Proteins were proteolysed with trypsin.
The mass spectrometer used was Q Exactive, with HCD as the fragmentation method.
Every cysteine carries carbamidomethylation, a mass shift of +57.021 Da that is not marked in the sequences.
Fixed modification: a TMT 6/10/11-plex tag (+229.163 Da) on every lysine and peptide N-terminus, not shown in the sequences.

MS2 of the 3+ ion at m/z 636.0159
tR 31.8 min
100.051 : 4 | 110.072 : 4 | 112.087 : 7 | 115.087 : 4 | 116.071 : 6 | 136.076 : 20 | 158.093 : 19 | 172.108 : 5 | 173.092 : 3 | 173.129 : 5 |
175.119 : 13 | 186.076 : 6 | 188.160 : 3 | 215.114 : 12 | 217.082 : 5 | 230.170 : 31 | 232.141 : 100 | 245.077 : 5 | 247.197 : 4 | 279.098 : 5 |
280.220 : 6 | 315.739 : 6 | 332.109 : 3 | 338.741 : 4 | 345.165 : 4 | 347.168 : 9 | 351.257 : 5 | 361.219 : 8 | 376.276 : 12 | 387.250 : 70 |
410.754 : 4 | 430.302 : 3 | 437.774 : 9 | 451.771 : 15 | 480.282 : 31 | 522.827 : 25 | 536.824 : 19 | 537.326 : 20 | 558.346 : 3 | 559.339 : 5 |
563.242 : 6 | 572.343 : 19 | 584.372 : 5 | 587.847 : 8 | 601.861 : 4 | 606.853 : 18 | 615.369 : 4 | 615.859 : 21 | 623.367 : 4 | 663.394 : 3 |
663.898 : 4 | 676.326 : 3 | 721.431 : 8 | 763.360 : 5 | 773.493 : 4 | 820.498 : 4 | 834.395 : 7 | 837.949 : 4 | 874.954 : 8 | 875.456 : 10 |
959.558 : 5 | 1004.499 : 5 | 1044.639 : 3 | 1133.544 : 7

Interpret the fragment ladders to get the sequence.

Since the precursor at m/z 636.0159 has charge 3+, its neutral mass is 1905.026 Da.

y-ion series, C-terminus onward, starting at 19.018 (water plus a proton):
y1 175.119: +156.101 = R
y2 232.141: +57.022 = G
y3 347.168: +115.027 = D
y5 563.242: +216.074 = possibly D + T, or E + S (order not shown)
y6 676.326: +113.084 = L/I
y7 763.360: +87.034 = S
y8 834.395: +71.035 = A
y10 1004.499: +170.104 = possibly A + V, or G + L/I (order not shown)
y11 1133.544: +129.045 = E
From: last y ion; to: whole peptide (MH+); difference: 772.49 = possibly K(+229.16) + W, after taking off the terminal +229.16 (order not shown)

b series, reading in from the N-terminus, initial value a proton (1.007):
b? 773.493: +772.486 = possibly K(+229.16) + W, after taking off the terminal +229.16 (order not shown)
b? 959.558: +186.065 = possibly W, or A + D, or E + G (order not shown)

Joining the ladders at b 959.558 and y 1004.499: 57.02 = G
Joining the ladders at b 959.558 and y 834.395: 113.09 = L/I

Partial sequence: [772.486 Da]EGLASL[216.074 Da]DGR. Leu and Ile weigh the same, so both are written L.

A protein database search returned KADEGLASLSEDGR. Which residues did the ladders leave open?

- (+229.16)-K(+229.16)AD: calculated 772.485, observed 772.486
- SE: calculated 216.075, observed 216.074
Peptide mass: 1905.021 Da (calculated).

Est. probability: 99%
Assignments: 232.141 y2; 387.250 b3 2+; 230.170 tag ion; 480.282 b5 2+; 615.859 b8 2+; 537.326 b6 2+ isotope; 536.824 b6 2+; 572.343 b7 2+; 158.093 y1-NH3; 606.853 b8-H2O 2+; 451.771 b4 2+; 175.119 y1; 215.114 y2-NH3; 347.168 y3; 112.087 R-NH3 immonium; 1133.544 y11; 834.395 y8; 563.242 y5; 1004.499 y10; 763.360 y7; 245.077 internal-DE; 959.558 b5; 217.082 internal-SE; 663.898 b9-H2O 2+ isotope; 773.493 b3; 837.949 b12 2+; 663.394 b9-H2O 2+; 676.326 y6; 332.109 internal-SED